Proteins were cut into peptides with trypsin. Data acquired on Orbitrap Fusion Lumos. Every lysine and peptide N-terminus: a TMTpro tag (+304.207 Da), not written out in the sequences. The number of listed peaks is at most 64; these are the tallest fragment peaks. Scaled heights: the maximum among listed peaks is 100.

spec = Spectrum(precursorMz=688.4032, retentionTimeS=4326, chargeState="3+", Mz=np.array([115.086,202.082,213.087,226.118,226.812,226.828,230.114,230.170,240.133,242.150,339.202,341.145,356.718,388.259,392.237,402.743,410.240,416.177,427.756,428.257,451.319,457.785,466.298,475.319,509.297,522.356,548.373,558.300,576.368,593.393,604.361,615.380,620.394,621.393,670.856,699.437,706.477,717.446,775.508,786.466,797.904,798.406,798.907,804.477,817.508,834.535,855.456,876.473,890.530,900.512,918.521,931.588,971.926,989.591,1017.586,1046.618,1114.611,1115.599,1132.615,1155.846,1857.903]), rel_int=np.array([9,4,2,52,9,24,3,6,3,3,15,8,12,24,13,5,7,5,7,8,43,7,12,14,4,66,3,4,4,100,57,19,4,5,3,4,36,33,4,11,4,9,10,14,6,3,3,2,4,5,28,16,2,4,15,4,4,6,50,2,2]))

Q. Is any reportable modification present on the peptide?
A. No, there is none to report.

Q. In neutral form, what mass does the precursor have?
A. The m/z less the proton mass (1.00728), all multiplied by 3, is 2062.188 Da.

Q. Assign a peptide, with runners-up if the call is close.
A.
  GLEISNVDPQIAAK: confident

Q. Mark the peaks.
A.
y1	451.319
y2	522.356
y3	593.393
y4	706.477
y5	834.535
y6	931.588
y6++	466.298
y7	1046.618
b2	475.319
b3	604.361
b4	717.446
b5	804.477
b6	918.521
b7	1017.586
b8	1132.615
y5-NH3	817.508
y6-NH3++	457.785
b4-H2O	699.437
b5-H2O	786.466
b6-H2O	900.512
b8-H2O	1114.611
a3	576.368
a6	890.530
a7	989.591
int(SN)	202.082
int(DP)	213.087
int(PQ)	226.118
int(QI)	242.150
int(PQI)	339.202
int(DPQ)	341.145
int(PQIA)	410.240
int(SNVD)	416.177

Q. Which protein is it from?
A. DNA repair protein RecN (recN, Q6MII4), residues 263 to 276.

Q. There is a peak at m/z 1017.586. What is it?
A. Peak m/z 1017.586 -> b7: the first 7 residues (GLEISNV), charge 1+.